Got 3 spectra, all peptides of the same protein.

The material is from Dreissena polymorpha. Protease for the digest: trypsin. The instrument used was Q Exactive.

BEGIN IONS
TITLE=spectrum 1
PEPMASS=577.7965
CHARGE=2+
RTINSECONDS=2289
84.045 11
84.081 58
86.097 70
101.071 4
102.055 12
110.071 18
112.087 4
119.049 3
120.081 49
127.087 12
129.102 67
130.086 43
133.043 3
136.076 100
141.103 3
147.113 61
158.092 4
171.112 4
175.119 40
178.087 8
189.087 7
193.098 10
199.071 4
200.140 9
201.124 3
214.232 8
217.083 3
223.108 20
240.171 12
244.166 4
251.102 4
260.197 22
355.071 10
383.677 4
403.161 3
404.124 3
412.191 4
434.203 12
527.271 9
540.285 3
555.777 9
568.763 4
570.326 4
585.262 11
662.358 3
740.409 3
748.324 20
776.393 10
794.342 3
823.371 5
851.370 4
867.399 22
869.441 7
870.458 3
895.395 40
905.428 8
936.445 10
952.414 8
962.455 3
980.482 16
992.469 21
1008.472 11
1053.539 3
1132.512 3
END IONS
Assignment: TPDRDYFLK (probable)
Marked peaks:
Imm-K-NH3 84.081
Imm-L/I 86.097
Imm-R-NH3 112.087
Imm-F 120.081
y1-H2O 129.102
y1-NH3 130.086
Imm-Y 136.076
y1 147.113
a2 171.112
y2 260.197
y8^2+ 527.271
y4 570.326
b5 585.262
b6 748.324
int(PDRDYF) 794.342
a7 867.399
b7 895.395
a8 980.482
b8 1008.472
y8 1053.539

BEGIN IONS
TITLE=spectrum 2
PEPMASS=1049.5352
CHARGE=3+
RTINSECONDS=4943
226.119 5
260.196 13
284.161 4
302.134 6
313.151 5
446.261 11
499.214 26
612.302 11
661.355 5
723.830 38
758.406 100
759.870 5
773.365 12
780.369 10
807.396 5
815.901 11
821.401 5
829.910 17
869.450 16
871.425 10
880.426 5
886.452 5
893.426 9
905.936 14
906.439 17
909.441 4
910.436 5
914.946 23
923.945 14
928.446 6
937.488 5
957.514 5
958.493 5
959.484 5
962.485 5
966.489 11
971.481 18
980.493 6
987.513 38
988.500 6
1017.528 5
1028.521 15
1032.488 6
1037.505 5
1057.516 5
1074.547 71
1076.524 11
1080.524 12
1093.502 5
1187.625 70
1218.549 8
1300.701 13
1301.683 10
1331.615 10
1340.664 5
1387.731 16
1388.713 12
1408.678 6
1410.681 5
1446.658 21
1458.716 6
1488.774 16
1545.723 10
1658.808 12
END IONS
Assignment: AETSEDKDRWIDVLTSIISTQPSQADIK (secure)
Marked peaks:
int(QP) 226.119
y2 260.196
b3 302.134
int(QPS) 313.151
y4 446.261
int(PSQAD) 499.214
int(PSQADI) 612.302
y6 661.355
b12^2+ 723.830
y7 758.406
b13^2+ 773.365
b14-NH3^2+ 821.401
b14^2+ 829.910
y8-NH3 869.450
b15-H2O^2+ 871.425
b15^2+ 880.426
y8 886.452
b16-H2O^2+ 914.946
b16^2+ 923.945
b17-H2O^2+ 971.481
b17^2+ 980.493
y9 987.513
b18-NH3^2+ 1028.521
y10-NH3 1057.516
y10 1074.547
y11 1187.625
b10 1218.549
y12 1300.701
b11 1331.615
y13 1387.731
b12 1446.658
y14 1488.774
b13 1545.723
b14 1658.808

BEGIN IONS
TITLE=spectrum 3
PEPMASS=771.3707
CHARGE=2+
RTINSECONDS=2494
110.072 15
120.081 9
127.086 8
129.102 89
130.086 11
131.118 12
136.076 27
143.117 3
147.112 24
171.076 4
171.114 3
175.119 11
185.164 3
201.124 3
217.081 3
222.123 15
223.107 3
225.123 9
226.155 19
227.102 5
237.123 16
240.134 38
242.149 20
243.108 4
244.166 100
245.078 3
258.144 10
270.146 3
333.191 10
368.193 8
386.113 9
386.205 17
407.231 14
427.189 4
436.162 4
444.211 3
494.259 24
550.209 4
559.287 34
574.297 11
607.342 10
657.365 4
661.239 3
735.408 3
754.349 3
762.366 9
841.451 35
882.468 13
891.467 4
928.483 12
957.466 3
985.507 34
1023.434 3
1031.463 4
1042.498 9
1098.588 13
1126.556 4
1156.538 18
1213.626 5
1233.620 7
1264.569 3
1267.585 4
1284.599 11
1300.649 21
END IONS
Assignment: EKQNC[+57.0215]FQISYPK (probable)
Marked peaks:
Imm-F 120.081
y1-H2O 129.102
y1-NH3 130.086
Imm-Y 136.076
y1 147.112
int(IS) 201.124
y2-H2O 226.155
b2-H2O 240.134
int(QI) 242.149
int(QN) 243.108
y2 244.166
b2 258.144
b3-H2O 368.193
b3 386.205
y3 407.231
int(C[+57.0215]FQ) 436.162
y4 494.259
int(QNC[+57.0215]F) 550.209
y5 607.342
y6 735.408
prec-H2O^2+ 762.366
y7 882.468
b8-NH3 1031.463
y8 1042.498
y9 1156.538
y10-NH3 1267.585
y10 1284.599

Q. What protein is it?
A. Uncharacterized protein (DPMN_026635, A0A9D4LRI0).

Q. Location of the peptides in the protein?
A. EKQNCFQISYPK (190-201), TPDRDYFLK (325-333), AETSEDKDRWIDVLTSIISTQPSQADIK (334-361).

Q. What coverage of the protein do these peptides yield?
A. They cover 49 of 371 residues (13%).